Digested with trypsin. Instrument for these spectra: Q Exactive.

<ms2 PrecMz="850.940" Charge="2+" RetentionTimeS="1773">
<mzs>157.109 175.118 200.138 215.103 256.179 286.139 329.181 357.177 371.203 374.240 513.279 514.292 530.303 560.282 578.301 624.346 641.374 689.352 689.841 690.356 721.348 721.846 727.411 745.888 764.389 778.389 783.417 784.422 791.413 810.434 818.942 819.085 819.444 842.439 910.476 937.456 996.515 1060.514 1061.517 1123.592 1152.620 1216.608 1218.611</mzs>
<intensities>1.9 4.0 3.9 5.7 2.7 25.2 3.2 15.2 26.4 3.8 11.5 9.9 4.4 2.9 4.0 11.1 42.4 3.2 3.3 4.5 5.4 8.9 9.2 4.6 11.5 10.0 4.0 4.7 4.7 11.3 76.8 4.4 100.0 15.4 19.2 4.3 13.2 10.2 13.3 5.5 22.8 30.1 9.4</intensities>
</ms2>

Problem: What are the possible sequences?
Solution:
* RVDAAKPGDNVGM[Oxidation]NIK (firm)

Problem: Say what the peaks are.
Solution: b2 at 256.179; internal VDA at 286.139; internal VDAA at 357.177; b3 at 371.203; y3 at 374.240; b5 at 513.279; y5 at 578.301; b6-NH3 at 624.346; b6 at 641.374; b14^2+ at 721.348; b14^2+ M+1 at 721.846; y7-CH4SO at 727.411; y15-NH3^2+ at 764.389; y7 at 791.413; precursor-CH4SO^2+ at 818.942; precursor-CH4SO^2+ M+1 at 819.444; precursor-NH3^2+ at 842.439; b9 at 910.476; y10-CH4SO at 996.515; y10 at 1060.514; y10 M+1 at 1061.517; b11 at 1123.592

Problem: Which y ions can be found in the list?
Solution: y3, y5, y7 and y10.

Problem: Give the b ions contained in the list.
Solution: b2, b3, b5, b6, b9, b11 and b14.

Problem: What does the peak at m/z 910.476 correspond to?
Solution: m/z 910.476 is b9: the first 9 residues (RVDAAKPGD), charge 1+.